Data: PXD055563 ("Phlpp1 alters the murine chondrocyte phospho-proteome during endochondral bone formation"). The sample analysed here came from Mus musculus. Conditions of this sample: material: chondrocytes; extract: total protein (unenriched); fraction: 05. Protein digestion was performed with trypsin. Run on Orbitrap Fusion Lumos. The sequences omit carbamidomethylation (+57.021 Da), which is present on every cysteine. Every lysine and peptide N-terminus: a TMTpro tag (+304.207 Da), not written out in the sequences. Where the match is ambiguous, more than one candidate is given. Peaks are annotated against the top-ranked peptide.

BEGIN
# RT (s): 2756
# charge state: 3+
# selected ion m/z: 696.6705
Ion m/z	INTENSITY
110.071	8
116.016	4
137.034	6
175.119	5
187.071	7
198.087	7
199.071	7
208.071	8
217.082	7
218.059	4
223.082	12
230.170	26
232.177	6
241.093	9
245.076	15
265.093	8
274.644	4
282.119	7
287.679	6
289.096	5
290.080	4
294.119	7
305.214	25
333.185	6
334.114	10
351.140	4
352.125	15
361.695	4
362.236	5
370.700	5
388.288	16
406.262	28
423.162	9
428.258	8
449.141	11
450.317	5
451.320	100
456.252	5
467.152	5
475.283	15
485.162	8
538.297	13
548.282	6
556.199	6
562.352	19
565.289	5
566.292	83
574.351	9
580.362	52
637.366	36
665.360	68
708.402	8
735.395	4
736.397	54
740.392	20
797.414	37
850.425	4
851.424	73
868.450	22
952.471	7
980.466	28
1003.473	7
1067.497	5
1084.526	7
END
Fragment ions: y1 +K at 451.32, y2 +E at 580.36, y3 +C at 740.39, y3^2+ at 370.70, y4 +G at 797.41, y5 +A at 868.45, b1 +T at 406.26, b2 +C at 566.29, b3 +V at 665.36, b4 +A at 736.40, b5 +D at 851.42, b6 +E at 980.47, b7 +S at 1067.50, y2-H2O at 562.35, y3-H2O^2+ at 361.70, b2-H2O at 548.28, a2 at 538.30, a3 at 637.37, a4 at 708.40, a6 at 952.47, int AD at 187.07, int ES-H2O at 199.07, int ES at 217.08, int GC at 218.06, int SH[+15.9949]-H2O at 223.08, int SH[+15.9949] at 241.09, int DE at 245.08, int H[+15.9949]AG at 282.12, int AGC at 289.10, int CE at 290.08, int DESH[+15.9949] at 485.16, immonium H at 110.07, cleaved tag at 305.21
What it could be:
* TCVADESH[+15.9949]AGCEK - fairly high
Calculated mass: 2086.9909 Da | Bonds covered: 12 of 12 | Observed mass: 2086.990 Da